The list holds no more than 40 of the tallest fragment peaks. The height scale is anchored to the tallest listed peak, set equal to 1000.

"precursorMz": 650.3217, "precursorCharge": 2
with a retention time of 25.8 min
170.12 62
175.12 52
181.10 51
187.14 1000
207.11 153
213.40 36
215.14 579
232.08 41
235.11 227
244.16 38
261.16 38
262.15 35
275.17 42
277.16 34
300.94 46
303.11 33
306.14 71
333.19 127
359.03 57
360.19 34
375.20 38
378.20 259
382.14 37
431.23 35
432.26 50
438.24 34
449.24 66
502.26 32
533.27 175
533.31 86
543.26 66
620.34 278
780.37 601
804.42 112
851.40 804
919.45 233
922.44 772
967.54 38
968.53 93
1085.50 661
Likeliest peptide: TLYAAC[Carbamidomethyl]STVASR
Chance of being right: 99%
Elemental formula: C54H90N16O19S
Precursor error: -0.0 ppm
Intensity explained: 84%
Precursor neutral mass: 1298.629 Da
Assignments: 187.14 a2; 851.40 y8; 922.44 y9; 1085.50 y10; 780.37 y7; 215.14 b2; 620.34 y6; 378.20 b3; 235.11 int(YA); 207.11 int(YA-CO); 333.19 y3; 533.31 y5; 306.14 int(YAA); 449.24 b4; 543.26 y10++; 175.12 y1; 432.26 y4; 232.08 int(AC[Carbamidomethyl]); 262.15 y2; 431.23 b4-H2O; 360.19 b3-H2O; 277.16 int(LY); 303.11 int(AAC[Carbamidomethyl]); 502.26 b5-H2O

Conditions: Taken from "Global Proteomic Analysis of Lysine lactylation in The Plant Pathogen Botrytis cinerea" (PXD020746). The proteins underwent trypsin digestion. Instrument used: Q Exactive HF. Fragmentation used: HCD.